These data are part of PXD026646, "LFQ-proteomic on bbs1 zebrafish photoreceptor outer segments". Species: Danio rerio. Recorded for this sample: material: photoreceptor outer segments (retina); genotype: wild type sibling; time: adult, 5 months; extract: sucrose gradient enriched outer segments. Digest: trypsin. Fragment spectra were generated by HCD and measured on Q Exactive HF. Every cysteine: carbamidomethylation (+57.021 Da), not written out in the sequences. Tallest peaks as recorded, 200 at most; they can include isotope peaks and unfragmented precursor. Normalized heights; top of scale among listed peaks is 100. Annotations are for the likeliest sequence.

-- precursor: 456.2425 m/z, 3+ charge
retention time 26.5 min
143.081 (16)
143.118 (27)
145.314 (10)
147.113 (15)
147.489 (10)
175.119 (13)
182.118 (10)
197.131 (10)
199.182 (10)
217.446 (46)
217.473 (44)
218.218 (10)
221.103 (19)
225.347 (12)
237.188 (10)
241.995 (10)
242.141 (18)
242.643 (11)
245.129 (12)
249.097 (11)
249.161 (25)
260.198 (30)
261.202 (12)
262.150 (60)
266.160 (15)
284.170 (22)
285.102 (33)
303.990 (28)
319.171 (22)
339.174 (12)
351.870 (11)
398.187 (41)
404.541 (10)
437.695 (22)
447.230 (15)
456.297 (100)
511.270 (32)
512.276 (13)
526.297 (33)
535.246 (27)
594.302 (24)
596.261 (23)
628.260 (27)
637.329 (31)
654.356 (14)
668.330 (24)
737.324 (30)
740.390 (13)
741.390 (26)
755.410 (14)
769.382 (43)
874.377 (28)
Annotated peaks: y1+ 147.113 | b2-CH4SO+ 221.103 | y2-H2O+ 266.160 | y2+ 284.170 | b2+ 285.102 | y5-NH3++ 319.171 | b3+ 398.187 | b4+ 511.270 | b4+ isotope 512.276 | y4+ 526.297 | b5-H2O+ 594.302 | y5-NH3+ 637.329 | y5+ 654.356 | y6+ 755.410
Call: M[Oxidation]HIITTQIEHK, confident, 99%
Modified residues: oxidation on M1; Theoretical neutral mass: 1365.7075 Da; Error: -1.3 ppm; Share of listed intensity explained: 28%; Taxon: Danio rerio